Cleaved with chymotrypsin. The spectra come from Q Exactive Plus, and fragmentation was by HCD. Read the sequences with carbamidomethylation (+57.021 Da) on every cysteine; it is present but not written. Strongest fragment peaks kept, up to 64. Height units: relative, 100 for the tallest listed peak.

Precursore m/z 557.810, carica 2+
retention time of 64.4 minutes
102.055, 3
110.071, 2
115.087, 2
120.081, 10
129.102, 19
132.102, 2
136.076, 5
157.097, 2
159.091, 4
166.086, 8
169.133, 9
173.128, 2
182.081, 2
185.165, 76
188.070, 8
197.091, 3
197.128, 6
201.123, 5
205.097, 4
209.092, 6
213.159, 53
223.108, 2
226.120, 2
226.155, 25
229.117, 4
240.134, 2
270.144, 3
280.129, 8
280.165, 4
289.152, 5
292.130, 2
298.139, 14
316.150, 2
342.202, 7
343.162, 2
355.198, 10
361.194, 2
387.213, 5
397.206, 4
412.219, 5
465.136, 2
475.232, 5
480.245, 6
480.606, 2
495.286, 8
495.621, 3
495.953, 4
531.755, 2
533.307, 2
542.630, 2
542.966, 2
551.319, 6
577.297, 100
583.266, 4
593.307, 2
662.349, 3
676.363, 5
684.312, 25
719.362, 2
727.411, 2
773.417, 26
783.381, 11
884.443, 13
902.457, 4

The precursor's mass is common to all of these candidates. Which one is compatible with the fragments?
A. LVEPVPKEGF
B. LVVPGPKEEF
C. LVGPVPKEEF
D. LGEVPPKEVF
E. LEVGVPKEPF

A

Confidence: almost certain
Annotation: 166.086 [y1 +F], 223.108 [y2 +G], 480.245 [y4 +KE], 577.297 [y5 +P], 289.152 [y5^2], 676.363 [y6 +V], 773.417 [y7 +P], 387.213 [y7^2], 902.457 [y8 +E], 213.159 [b2 +LV], 342.202 [b3 +E], 205.097 [y2-18], 884.443 [y8-18], 185.165 [a2], 169.133 [internal-PV-28], 197.128 [internal-PV], 201.123 [internal-VE-28], 226.155 [internal-PK], 229.117 [internal-VE], 355.198 [internal-PKE], 412.219 [internal-PKEG], 551.319 [internal-PVPKE], 102.055 [imm. E], 120.081 [imm. F]